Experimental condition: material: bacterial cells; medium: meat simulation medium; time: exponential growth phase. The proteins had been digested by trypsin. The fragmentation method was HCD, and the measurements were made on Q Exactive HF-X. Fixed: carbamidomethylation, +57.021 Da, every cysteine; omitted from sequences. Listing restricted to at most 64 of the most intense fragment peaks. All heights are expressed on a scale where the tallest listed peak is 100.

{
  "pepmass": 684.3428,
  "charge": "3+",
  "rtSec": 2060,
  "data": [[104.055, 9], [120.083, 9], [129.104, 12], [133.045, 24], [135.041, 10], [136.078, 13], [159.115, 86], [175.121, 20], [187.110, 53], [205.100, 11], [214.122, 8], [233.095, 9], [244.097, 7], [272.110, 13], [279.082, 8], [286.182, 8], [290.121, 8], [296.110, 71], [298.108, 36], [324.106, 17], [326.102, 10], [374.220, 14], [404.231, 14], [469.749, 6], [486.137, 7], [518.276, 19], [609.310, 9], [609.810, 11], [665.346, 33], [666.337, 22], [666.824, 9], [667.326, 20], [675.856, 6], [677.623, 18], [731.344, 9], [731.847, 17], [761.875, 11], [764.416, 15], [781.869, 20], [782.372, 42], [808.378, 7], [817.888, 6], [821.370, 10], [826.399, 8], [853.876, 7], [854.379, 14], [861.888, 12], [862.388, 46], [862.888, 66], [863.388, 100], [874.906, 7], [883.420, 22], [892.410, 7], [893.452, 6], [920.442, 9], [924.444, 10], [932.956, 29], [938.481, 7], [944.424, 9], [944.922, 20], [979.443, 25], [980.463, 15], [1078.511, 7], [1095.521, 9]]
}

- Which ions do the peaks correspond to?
  - immonium F, 120.083
- a2, 159.115
- y1, 175.121
- b2, 187.110
- b3, 286.182
- y3, 404.231
- b9-H2O^2, 469.749
- y4, 518.276
- y5, 665.346
- y13^2, 761.875
- y6, 764.416
- y14-NH3^2, 817.888
- y14^2, 826.399
- y15^2, 883.420
- y7, 893.452
- y16-NH3^2, 924.444
- y16^2, 932.956
- b9-H2O, 938.481
- y9, 1095.521

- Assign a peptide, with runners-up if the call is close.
  1) SVVNENANKDSEVFNTQR: 0.99

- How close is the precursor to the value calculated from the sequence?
  Against the calculated m/z of 684.3311, the error is +17.1 ppm.